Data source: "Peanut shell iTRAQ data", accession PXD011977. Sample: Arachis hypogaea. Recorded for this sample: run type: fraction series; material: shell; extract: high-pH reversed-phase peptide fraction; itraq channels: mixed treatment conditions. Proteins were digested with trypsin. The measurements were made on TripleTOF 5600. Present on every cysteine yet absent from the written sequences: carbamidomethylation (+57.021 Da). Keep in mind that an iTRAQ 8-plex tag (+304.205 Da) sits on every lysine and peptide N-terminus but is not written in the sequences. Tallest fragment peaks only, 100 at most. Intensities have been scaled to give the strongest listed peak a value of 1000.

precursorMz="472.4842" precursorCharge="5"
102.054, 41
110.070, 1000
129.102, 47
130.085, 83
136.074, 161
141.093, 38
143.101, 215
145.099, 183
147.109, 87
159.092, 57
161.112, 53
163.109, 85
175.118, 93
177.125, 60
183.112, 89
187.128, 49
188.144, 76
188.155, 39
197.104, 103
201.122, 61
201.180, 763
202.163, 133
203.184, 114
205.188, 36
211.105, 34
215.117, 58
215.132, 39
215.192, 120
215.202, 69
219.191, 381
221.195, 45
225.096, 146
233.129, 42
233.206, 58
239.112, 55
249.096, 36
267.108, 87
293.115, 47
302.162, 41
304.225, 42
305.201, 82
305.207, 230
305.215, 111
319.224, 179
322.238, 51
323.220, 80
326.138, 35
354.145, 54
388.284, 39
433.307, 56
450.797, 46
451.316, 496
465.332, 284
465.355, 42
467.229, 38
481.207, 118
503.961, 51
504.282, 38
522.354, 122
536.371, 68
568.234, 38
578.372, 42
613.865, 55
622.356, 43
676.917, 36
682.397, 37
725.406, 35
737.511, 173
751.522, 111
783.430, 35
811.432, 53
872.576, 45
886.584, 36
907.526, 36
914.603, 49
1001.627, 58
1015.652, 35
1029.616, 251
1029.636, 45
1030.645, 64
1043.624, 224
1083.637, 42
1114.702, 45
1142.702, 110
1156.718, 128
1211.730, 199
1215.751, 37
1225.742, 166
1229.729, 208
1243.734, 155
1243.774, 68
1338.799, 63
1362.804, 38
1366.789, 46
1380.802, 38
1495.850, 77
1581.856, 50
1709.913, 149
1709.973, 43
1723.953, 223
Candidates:
* KGGPSTFPDVEAIK | high
Modifications: only the fixed ones
Theoretical neutral mass: 2357.3723 Da
Share of listed intensity explained: 12%
Bond coverage: 5 of 13
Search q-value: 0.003
Assigned peaks:
102.054 immonium E
433.307 y1-H2O
451.316 y1
682.397 b8-NH3²⁺
737.511 b1
811.432 y13²⁺
1362.804 b8-H2O
1380.802 b8
1495.850 b9
1723.953 b11